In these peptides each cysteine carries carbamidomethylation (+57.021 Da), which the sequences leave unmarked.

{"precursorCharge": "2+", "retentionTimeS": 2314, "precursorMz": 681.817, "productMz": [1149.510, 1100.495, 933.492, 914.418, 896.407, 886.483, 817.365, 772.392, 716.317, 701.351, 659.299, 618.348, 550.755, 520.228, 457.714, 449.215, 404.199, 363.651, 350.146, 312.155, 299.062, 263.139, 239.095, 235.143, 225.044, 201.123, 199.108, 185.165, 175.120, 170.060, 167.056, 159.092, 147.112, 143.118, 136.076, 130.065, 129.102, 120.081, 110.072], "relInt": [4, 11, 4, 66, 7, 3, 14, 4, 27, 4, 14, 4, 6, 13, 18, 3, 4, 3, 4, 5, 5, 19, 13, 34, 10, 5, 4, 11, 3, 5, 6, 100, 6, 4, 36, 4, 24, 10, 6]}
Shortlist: {"VYWPTGPGENDK": "90%"}
PTMs: none
Elemental formula: C62H87N15O20
Calculated mass: 1361.6252 Da
Share of listed intensity explained: 75%
Species: Frankia alni
Peak annotations:
imm(W)	159.09
y_9	914.42
imm(Y)	136.08
a_2	235.14
y_7	716.32
y_1-H2O	129.10
b_2	263.14
y_9 2+	457.71
y_6	659.30
y_8	817.37
y_10	1100.50
y_9-H2O	896.41
y_1	147.11
y_10 2+	550.76
internal PT	199.11
y_7-NH3 2+	350.15
b_3	449.22

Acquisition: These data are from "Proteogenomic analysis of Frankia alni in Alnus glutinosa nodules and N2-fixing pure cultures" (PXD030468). The sample analysed here came from Frankia alni. Recorded for this sample: strain: ACN14a. The digesting enzyme was trypsin. Source instrument: Q Exactive HF.